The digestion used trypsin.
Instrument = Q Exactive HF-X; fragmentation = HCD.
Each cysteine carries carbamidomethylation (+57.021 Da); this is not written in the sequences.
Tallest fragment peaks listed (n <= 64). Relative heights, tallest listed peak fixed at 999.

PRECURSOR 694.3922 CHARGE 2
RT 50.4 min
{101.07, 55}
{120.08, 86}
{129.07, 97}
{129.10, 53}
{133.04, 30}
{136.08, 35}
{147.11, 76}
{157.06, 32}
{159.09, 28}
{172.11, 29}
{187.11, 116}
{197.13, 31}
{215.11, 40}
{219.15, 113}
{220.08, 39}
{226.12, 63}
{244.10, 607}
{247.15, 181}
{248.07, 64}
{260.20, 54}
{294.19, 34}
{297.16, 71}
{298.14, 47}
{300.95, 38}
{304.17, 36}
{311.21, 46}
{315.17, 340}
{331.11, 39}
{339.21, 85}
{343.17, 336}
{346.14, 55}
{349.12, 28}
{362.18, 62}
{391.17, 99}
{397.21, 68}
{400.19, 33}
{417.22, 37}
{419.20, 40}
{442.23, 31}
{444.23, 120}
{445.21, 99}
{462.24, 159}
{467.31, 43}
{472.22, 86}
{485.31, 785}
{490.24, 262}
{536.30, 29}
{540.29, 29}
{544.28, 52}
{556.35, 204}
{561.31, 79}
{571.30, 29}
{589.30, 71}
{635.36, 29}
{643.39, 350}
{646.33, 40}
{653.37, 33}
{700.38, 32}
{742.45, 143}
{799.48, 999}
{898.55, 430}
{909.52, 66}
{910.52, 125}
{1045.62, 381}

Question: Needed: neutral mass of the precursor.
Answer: The calculation (m/z − 1.00728) × 2 returns 1386.770 Da.

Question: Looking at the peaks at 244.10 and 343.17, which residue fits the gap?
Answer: Gap: 99.07 | Match: valine (V) | Residue mass: 99.07

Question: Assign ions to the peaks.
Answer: a2 = 101.07 | Imm-F = 120.08 | b2 = 129.07 | y1-H2O = 129.10 | y1 = 147.11 | int. VS = 187.11 | int. DV = 215.11 | int. VF-CO = 219.15 | int. APG = 226.12 | b3 = 244.10 | int. VF = 247.15 | y2 = 260.20 | int. APGA = 297.16 | int. FVG = 304.17 | a4 = 315.17 | int. PGAL = 339.21 | b4 = 343.17 | int. DVF = 362.18 | a5 = 462.24 | b5-H2O = 472.22 | y5 = 485.31 | b5 = 490.24 | y6 = 556.35 | a6 = 561.31 | b6-H2O = 571.30 | b6 = 589.30 | y7 = 643.39 | b7 = 646.33 | y8 = 742.45 | y9 = 799.48 | y10 = 898.55 | y11 = 1045.62

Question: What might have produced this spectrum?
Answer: GADVFVGVSAPGALK, probability 99%